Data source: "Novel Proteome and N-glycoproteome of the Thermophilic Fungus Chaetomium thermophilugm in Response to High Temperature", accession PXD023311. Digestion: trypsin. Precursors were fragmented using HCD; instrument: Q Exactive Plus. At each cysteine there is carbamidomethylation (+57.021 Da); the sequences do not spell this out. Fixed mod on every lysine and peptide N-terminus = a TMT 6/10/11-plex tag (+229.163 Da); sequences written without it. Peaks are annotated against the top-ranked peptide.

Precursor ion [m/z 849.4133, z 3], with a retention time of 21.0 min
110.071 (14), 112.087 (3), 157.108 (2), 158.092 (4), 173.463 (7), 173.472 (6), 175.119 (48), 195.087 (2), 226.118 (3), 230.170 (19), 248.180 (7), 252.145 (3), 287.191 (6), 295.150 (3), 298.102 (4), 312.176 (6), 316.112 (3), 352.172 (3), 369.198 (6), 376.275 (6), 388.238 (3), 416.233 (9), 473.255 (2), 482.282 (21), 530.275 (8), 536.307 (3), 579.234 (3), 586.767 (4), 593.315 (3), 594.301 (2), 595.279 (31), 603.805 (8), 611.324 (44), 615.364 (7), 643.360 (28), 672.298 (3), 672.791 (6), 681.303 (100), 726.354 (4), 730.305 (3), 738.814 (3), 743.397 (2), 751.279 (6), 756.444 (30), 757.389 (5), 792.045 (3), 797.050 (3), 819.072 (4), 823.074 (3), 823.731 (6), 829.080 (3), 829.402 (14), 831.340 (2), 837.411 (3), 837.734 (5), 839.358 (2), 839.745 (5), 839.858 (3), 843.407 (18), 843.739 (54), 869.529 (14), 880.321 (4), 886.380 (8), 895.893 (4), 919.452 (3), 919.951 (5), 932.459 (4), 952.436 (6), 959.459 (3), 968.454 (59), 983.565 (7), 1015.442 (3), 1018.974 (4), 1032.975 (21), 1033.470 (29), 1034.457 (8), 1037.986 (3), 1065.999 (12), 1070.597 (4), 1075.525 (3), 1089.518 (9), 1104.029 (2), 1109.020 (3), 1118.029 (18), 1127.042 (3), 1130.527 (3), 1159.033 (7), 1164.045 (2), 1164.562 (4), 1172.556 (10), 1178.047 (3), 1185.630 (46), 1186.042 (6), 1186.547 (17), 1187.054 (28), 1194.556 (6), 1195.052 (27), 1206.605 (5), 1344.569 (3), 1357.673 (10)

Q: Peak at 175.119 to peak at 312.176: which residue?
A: It works out to 137.057, which fits histidine (H) (residue mass 137.059).

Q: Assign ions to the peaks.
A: y1 +R 175.119 | y2 +H 312.176 | y3 +G 369.198 | y4 +L 482.282 | y5 +E 611.324 | y6 +D 726.354 | y7 +C 886.380 | y9^2 +RF 595.279 | y11^2 +GD 681.303 | y12^2 +D 738.814 | y14^2 +NS 839.358 | y15^2 +L 895.893 | y16^2 +L 952.436 | y19^2 +GGI 1065.999 | y20^2 +E 1130.527 | b1 +G 287.191 | b2 +E 416.233 | b3 +G 473.255 | b4 +G 530.275 | b5 +I 643.360 | b6 +L 756.444 | b7 +L 869.529 | b8 +N 983.565 | b9 +S 1070.597 | b10 +D 1185.630 | b12 +GD 1357.673 | b13^2 +R 757.389 | b16^2 +FCD 968.454 | b17^2 +E 1032.975 | b18^2 +L 1089.518 | b19^2 +G 1118.029 | b20^2 +H 1186.547 | y1-H2O 157.108 | y1-NH3 158.092 | y2-NH3 295.150 | y3-NH3 352.172 | y5-H2O 593.315 | y5-NH3 594.301 | y8-H2O 1015.442 | y9-NH3^2 586.767 | y11-NH3 1344.569 | y11-H2O^2 672.298 | y11-NH3^2 672.791 | y12-NH3^2 730.305 | b19-H2O^2 1109.020 | b20-NH3^2 1178.047 | a2 388.238 | a5 615.364 | precursor-H2O^3 843.407 | precursor-NH3^3 843.739 | internal-GH 195.087 | internal-DRFC 579.234 | imm H 110.071 | imm R-NH3 112.087 | whole tag 230.170 | y14^2 M+1 839.858 | b17^2 M+1 1033.470 | b20^2 M+1 1187.054

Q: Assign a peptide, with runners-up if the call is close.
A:
1. GEGGILLNSDGDRFCDELGHR [very strong]

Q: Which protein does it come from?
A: fumarate reductase (NADH) (CTHT_0054940, G0SBV6, Chaetomium thermophilum), residues 273 to 293.

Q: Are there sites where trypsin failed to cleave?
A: n = 1; after R13.

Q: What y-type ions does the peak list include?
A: y1, y2, y3, y4, y5, y6, y7, y9, y11, y12, y14, y15, y16, y19 and y20.

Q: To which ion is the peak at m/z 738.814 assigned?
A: That peak, m/z 738.814, is y12^2: the last 12 residues (DGDRFCDELGHR), charge 2+.